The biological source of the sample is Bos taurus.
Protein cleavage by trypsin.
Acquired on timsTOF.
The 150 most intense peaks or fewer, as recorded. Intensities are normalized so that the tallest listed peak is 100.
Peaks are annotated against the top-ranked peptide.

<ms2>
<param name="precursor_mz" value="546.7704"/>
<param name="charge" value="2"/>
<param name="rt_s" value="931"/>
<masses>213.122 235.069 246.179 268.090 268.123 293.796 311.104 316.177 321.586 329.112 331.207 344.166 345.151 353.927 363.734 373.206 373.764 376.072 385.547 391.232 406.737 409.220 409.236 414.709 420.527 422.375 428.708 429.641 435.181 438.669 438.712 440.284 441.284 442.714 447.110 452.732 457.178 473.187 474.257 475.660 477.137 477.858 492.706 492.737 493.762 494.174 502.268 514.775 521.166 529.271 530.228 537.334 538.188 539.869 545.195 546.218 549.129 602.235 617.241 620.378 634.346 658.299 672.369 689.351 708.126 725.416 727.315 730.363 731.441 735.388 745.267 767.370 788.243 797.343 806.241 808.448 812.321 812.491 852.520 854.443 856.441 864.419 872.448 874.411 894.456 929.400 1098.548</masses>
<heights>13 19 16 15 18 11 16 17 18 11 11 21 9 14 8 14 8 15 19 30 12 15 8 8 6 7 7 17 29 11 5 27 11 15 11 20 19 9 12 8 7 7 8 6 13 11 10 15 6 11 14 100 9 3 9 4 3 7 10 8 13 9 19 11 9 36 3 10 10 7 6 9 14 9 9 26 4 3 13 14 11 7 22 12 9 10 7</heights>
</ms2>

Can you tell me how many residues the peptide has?
The peptide is 10 residues long.

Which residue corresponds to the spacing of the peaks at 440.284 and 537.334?
The gap equals 97.050 and corresponds to proline (P), which has a residue mass of 97.053.

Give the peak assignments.
ion	m/z
y2	246.179
y4	440.284
y5	537.334
y7	725.416
y8	872.448
y6-H2O	620.378
y8-CH4SO	808.448
y8-H2O	854.443
b5-H2O	538.188
int(PPPV)	391.232
y4 M+1	441.284

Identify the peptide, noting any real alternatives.
GYM[Oxidation]STPPPVK
P(correct): 99%

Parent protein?
Protein FAM210A (FAM210A, Q05B67), residues 221 to 230.

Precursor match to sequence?
m/z calculated: 546.7733. Resulting error: -5.4 ppm.